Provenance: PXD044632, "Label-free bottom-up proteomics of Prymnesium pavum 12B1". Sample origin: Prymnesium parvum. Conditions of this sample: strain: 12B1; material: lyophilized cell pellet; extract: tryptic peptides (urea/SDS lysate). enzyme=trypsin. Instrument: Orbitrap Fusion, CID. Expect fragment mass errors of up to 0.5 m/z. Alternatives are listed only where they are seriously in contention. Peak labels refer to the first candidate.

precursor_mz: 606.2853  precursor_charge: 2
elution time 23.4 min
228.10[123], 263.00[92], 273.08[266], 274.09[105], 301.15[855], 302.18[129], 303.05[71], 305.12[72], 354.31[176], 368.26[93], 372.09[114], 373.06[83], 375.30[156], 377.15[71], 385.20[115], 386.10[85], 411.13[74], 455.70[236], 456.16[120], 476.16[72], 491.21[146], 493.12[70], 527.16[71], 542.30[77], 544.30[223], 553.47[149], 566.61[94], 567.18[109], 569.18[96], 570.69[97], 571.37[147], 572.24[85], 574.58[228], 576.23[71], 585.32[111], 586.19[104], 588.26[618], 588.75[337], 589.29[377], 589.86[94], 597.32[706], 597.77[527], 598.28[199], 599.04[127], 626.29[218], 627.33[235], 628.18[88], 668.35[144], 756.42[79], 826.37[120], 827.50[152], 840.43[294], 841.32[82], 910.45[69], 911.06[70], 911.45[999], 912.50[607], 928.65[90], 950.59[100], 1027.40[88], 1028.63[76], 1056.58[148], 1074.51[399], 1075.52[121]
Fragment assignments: y3 (305.12), y5 (569.18), y6 (668.35), y8 (840.43), y9 (911.45), y10 (1074.51), b2 (301.15), b3 (372.09), b5 (544.30), b4-H2O (411.13), b5-NH3 (527.16), a2 (273.08), parent-H2O++ (597.32), y8 13C (841.32), y9 13C (912.50), y10 13C (1075.52)
Sequence: HYAGDVTYASK, probability 99%
Modifications: none | Calculated mass: 1210.5619 Da | Precursor mass error: -4.8 ppm | Backbone bonds with an ion: 6 of 10 | Organism: Prymnesium parvum | Observed mass: 1210.556 Da